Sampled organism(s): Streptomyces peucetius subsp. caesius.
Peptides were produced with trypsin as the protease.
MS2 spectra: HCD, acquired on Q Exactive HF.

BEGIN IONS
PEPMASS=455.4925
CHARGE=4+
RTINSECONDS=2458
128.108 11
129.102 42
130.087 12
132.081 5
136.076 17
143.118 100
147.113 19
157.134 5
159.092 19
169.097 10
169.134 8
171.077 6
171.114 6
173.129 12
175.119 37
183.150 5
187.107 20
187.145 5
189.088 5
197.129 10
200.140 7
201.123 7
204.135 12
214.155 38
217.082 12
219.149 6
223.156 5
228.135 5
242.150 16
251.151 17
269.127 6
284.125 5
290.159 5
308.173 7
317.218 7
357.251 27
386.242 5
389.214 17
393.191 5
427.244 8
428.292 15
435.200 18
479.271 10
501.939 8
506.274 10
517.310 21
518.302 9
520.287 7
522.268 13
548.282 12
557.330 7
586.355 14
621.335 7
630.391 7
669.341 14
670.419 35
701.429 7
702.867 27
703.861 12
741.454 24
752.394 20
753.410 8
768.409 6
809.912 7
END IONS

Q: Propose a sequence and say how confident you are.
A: VTDVTDRAMEALKVDR
Confidence: 99%
Alternative assignments: none close

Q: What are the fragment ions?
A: 173.129 [a2]; 175.119 [y1]; 201.123 [b2]; 389.214 [y3]; 501.939 [y13(3+)]; 517.310 [y4]; 630.391 [y5]; 701.429 [y6]; 702.867 [y12(2+)]; 752.394 [y13(2+)]; 809.912 [y14(2+)]

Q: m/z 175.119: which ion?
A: The signal at m/z 175.119 corresponds to y1, namely the last residue (R), charge 1+.